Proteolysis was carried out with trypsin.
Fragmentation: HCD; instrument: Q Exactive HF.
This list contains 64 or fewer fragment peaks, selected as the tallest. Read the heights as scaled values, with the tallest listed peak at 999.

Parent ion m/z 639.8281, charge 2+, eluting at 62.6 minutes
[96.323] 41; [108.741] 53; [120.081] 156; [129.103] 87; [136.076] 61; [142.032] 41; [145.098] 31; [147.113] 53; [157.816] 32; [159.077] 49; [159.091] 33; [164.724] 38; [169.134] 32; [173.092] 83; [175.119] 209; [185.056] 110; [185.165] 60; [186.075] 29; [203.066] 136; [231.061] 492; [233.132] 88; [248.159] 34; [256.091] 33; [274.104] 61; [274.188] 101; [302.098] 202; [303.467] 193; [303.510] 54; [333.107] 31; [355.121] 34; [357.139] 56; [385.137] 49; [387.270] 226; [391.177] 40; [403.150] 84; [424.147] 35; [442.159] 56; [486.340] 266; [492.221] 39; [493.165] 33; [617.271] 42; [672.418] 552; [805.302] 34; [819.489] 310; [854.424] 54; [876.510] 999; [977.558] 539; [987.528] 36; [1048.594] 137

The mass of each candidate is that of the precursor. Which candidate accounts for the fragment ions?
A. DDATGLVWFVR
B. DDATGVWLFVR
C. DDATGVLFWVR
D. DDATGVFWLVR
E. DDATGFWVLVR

E. Ion matches (b and y): 9 for A, 9 for B, 9 for C, 10 for D and 12 for E.

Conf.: 99%
Assigned peaks: 120.081 [imm. F]; 145.098 [int. AT-CO]; 159.077 [int. TG]; 159.091 [imm. W]; 173.092 [int. AT]; 175.119 [y1]; 203.066 [a2]; 231.061 [b2]; 274.104 [a3]; 274.188 [y2]; 302.098 [b3]; 385.137 [b4-H2O]; 387.270 [y3]; 391.177 [int. GFW]; 403.150 [b4]; 442.159 [b5-H2O]; 486.340 [y4]; 492.221 [int. TGFW]; 672.418 [y5]; 819.489 [y6]; 876.510 [y7]; 977.558 [y8]; 1048.594 [y9]